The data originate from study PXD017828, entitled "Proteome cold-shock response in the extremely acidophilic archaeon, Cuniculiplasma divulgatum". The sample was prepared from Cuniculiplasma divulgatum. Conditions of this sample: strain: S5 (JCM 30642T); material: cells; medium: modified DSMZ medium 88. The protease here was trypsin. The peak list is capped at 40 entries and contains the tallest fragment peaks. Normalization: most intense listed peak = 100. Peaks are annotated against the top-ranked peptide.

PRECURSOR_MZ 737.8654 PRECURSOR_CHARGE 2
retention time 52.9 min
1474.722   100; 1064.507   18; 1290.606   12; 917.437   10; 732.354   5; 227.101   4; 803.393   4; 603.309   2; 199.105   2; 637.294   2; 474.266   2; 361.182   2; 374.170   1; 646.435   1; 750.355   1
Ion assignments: {"361.182": "y3", "374.170": "internal PEF", "474.266": "y4", "603.309": "y5", "637.294": "y11-NH3²⁺", "732.354": "y6", "803.393": "y7", "917.437": "y8", "1064.507": "y9", "1290.606": "y11", "1474.722": "precursor"}
Match: LAPEFNAEEIGER
Confidence: very strong, 99%
Alternatives: nothing close
Modified residues: none
Monoisotopic mass: 1473.7100 Da
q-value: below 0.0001
Source protein: Large ribosomal subunit protein uL23 (rpl23, A0A1N5VYI1)
Location: 69-81
Stretches of unproven order: L1-A2, P3-E4, G11-R13